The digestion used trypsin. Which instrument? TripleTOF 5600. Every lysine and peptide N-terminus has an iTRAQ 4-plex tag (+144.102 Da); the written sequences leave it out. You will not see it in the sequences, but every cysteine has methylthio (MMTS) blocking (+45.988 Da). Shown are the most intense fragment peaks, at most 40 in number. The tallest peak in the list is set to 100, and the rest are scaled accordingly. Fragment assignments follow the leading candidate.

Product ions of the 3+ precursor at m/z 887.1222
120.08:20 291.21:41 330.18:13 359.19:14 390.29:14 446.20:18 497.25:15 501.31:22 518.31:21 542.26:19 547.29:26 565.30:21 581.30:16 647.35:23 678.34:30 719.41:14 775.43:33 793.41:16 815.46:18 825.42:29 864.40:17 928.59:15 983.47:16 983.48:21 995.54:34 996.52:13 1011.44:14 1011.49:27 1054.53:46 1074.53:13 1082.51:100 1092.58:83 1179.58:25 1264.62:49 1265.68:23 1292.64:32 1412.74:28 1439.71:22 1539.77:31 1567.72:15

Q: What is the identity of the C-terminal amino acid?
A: It is lysine (K).

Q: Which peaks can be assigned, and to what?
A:
291.21,y1
390.29,y2
775.43,y6
995.54,y8
1092.58,y9
678.34,b4
864.40,b5
1011.49,b6
1082.51,b7
1179.58,b8
1292.64,b9
1439.71,b10
501.31,y3-NH3
983.48,a6
446.20,int(QPGY)
120.08,imm F

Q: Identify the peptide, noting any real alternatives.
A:
  FDRDWFAPLFQPGYGAEQVK [0.99]

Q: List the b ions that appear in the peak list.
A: b4, b5, b6, b7, b8, b9 and b10.